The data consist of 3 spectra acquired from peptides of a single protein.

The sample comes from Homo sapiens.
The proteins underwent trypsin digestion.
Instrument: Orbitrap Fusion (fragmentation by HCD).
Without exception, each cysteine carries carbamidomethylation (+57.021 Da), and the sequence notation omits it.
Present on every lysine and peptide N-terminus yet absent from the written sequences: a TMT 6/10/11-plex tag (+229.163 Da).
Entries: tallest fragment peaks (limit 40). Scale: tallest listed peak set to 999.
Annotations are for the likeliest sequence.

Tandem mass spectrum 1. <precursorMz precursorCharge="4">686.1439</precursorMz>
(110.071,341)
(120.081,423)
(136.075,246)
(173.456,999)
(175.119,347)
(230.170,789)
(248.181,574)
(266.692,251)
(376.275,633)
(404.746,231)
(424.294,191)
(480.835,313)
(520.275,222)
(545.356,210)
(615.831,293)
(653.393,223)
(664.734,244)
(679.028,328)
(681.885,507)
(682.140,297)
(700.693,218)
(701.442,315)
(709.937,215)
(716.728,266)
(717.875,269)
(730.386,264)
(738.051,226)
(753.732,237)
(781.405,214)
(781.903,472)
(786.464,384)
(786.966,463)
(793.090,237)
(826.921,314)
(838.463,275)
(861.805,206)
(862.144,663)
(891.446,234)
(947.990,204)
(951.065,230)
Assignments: 175.12 = y1, 266.69 = y2^2, 404.75 = y4^2, 826.92 = y12^2, 891.45 = y13^2, 947.99 = y14^2, 424.29 = b3^2, 480.84 = b4^2, 545.36 = b5^2, 653.39 = b7^2, 709.94 = b8^2, 786.46 = b10-H2O^2, 681.89 = parent-NH3^4, 120.08 = immonium F, 230.17 = whole tag, 682.14 = parent-NH3^4+i, 786.97 = b10-H2O^2+i
Possible peptides: {"IKFLESEIGNNTEFEKR": 0.99}

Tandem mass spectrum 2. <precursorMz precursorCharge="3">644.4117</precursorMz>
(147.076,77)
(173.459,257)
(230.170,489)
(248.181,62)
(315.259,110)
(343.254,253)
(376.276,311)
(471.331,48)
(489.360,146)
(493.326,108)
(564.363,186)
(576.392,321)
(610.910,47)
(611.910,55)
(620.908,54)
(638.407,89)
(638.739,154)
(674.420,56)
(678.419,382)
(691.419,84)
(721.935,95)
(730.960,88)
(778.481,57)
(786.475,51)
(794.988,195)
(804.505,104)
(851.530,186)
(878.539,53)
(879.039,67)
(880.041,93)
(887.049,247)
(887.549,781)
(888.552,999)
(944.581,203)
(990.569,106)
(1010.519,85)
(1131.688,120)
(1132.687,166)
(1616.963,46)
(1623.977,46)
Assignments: 376.28 = y1, 489.36 = y2, 576.39 = y3, 691.42 = y4, 804.51 = y5, 990.57 = y7, 674.42 = y8^2, 730.96 = y9^2, 794.99 = y10^2, 343.25 = b1, 471.33 = b4^2, 564.36 = b6^2, 620.91 = b7^2, 678.42 = b8^2, 721.94 = b9^2, 778.48 = b10^2, 786.48 = y10-NH3^2, 315.26 = a1, 638.41 = parent-H2O^3, 638.74 = parent-NH3^3, 230.17 = whole tag
Possible peptides: {"IQLKGELDSLK": 0.99}

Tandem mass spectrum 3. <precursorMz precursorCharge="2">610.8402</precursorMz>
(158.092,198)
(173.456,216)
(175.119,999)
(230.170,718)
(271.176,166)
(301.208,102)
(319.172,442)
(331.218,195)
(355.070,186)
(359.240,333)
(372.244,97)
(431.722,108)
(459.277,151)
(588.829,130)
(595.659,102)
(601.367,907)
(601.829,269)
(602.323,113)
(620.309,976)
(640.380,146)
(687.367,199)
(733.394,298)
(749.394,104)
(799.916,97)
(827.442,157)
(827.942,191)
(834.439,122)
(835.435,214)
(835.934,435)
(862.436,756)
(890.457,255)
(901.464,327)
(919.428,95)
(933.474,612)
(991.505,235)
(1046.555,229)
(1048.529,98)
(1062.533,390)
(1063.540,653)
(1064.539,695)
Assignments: 175.12 = y1, 359.24 = y3, 601.37 = y5, 890.46 = y8, 331.22 = b1, 620.31 = b4, 733.39 = b5, 862.44 = b6, 933.47 = b7, 1046.56 = b8, 158.09 = y1-NH3, 271.18 = y2-NH3, 834.44 = a6, 601.83 = parent-H2O^2, 602.32 = parent-NH3^2, 230.17 = whole tag
Possible peptides: {"TSSDLEALR": 0.99}
Apparently also in the isolation window: AAWEVDSGR, 2+, precursor 610.32. Ions: 319.17 = y3, 372.24 = b2, 687.37 = b4, 901.46 = b6, 919.43 = y8

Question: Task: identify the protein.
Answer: Coiled-coil domain-containing protein 39 (CCDC39, Q9UFE4).

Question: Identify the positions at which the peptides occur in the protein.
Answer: IKFLESEIGNNTEFEKR (266-282), IQLKGELDSLK (305-315), TSSDLEALR (321-329).

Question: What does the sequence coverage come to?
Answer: They cover 4% of the protein, 37 of its 941 residues.